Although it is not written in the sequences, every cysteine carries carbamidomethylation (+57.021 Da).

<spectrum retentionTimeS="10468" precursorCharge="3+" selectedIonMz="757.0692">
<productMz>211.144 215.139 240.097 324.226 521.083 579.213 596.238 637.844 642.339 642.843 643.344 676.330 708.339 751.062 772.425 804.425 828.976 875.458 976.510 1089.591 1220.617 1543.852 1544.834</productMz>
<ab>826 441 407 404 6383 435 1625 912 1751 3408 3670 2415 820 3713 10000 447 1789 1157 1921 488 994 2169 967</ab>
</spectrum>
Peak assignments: y(6) at 676.33, y(7) at 804.43, y(8) at 875.46, y(9) at 976.51, y(10) at 1089.59, y(11) at 1220.62, y(14) at 1543.85, y(14)²⁺ at 772.43, y(15)²⁺ at 828.98, b(2)-NH3 at 240.10, b(5)-NH3 at 596.24, b(6)-H2O at 708.34, p-H2O³⁺ at 751.06, IP internal at 211.14, LT internal at 215.14
Best candidate: QQNNQIPIIMLTAKGDELSR
Conf.: strong, 90%
Alternative assignments: none close
PTMs: none | Chemical formula: C96H165N29O32S | Backbone bonds with an ion: 8 of 19 | Source protein: DNA-binding dual transcriptional regulator OmpR (ompR, Q88R87) | Position in protein: 78-97 | Measured neutral mass: 2268.186 Da | Residues whose order the peaks leave open: Q1-Q5, P7-I9, G15-R20

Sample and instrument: Sample organism: Pseudomonas putida KT2440. The sample: strain: PaW85 (KT2440 isogenic); material: whole cells; genotype: wild type; medium: M9 glucose + casamino acids; time: mid-log phase. The digest was prepared with trypsin. Acquired on LTQ Orbitrap XL.